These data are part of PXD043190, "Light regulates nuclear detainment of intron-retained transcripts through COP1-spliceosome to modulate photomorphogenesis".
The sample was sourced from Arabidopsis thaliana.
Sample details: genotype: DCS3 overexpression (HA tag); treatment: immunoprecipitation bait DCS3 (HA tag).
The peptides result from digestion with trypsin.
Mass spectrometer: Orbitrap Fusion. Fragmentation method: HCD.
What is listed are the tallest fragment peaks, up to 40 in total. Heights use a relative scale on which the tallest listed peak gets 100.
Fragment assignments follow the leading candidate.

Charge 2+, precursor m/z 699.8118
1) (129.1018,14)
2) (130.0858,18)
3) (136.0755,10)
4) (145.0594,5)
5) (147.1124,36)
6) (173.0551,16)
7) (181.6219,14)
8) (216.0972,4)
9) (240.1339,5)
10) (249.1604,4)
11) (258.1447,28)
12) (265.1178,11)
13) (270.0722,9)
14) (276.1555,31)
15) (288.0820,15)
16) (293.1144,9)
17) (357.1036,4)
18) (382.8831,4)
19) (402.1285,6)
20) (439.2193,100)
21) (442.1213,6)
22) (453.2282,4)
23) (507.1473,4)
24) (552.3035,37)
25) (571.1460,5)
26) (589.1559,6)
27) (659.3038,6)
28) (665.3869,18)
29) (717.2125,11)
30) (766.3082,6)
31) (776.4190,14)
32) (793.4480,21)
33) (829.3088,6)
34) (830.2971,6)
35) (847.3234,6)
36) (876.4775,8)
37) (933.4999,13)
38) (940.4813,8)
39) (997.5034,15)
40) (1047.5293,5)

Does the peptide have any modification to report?
Yes, as follows: oxidation on M6.

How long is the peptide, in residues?
12 amino acid residues.

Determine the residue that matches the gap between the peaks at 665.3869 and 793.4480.
Gap: 128.0611 | Match: glutamine (Q) | Residue mass: 128.0586

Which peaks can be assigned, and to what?
| m/z | ion |
|---|---|
| 147.1124 | y1 |
| 276.1555 | y2 |
| 439.2193 | y3 |
| 552.3035 | y4 |
| 665.3869 | y5 |
| 793.4480 | y6 |
| 940.4813 | y7 |
| 997.5034 | y8 |
| 173.0551 | b2 |
| 288.0820 | b3 |
| 402.1285 | b4 |
| 847.3234 | b8 |
| 129.1018 | y1-H2O |
| 130.0858 | y1-NH3 |
| 258.1447 | y2-H2O |
| 776.4190 | y6-NH3 |
| 876.4775 | y7-CH4SO |
| 933.4999 | y8-CH4SO |
| 270.0722 | b3-H2O |
| 442.1213 | b5-NH3 |
| 589.1559 | b6-NH3 |
| 717.2125 | b7-NH3 |
| 829.3088 | b8-H2O |
| 830.2971 | b8-NH3 |
| 145.0594 | a2 |
| 265.1178 | internal YE-CO |
| 293.1144 | internal YE |
| 136.0755 | immonium Y |

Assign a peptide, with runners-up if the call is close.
{"DGDNGM[Oxidation]QLIYEK": 0.99}